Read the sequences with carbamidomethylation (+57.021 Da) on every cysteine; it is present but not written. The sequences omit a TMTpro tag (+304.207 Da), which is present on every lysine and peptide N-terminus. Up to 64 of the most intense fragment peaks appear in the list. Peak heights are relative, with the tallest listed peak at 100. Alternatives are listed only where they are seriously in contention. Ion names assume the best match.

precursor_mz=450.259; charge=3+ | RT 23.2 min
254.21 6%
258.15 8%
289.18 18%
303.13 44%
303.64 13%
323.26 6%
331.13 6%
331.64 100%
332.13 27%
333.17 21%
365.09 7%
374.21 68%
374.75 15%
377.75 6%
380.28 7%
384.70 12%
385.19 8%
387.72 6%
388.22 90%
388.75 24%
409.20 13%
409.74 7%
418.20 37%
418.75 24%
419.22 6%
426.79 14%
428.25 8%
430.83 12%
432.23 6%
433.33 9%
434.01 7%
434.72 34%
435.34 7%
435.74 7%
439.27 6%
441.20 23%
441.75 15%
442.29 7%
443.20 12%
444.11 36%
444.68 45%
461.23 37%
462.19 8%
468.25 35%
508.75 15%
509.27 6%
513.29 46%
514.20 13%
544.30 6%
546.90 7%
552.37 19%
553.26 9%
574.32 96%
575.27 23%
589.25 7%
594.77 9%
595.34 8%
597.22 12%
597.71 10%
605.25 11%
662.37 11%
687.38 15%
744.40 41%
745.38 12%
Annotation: 303.13 (b2(2+)) | 331.64 (b3(2+)) | 333.17 (y3) | 388.22 (b4(2+)) | 441.20 (y8(2+)) | 461.23 (y4) | 462.19 (y4 isotope) | 468.25 (b1) | 508.75 (b6(2+)) | 544.30 (b7(2+)) | 574.32 (y5) | 575.27 (y5 isotope) | 605.25 (b2) | 662.37 (b3) | 687.38 (y6) | 744.40 (y7) | 745.38 (y7 isotope)
Putative peptide: YHGILQASR, 99%
Monoisotopic mass: 1347.7584 Da; Backbone bonds with an ion: 7 of 8; From protein: Mitochondrial thiamine pyrophosphate carrier (SLC25A19, Q9HC21); Residues: 59-67; Precursor neutral mass: 1347.755 Da; Residues whose order the peaks leave open: S8-R9

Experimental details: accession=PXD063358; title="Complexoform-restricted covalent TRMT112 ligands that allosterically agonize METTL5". This one is from Homo sapiens. Experimental condition: strain: Ramos; material: cells; extract: streptavidin enrichment of probe-labelled proteins (protein-directed ABPP); method: TMT multiplex, MS3, Orbitrap; multiplexed conditions: DMSO or competitors FWG-1A, FWG-1B, FWG-2A, FWG-2B (50 µM, 3 h) followed by alkyne probes FWG-3A, FWG-3B, FWG-4A, FWG-4B (10 µM, 1 h); fraction: 09. Digestion enzyme: trypsin. The data were collected using CID fragmentation. Fragments were measured at unit resolution, so match them within 0.5 m/z.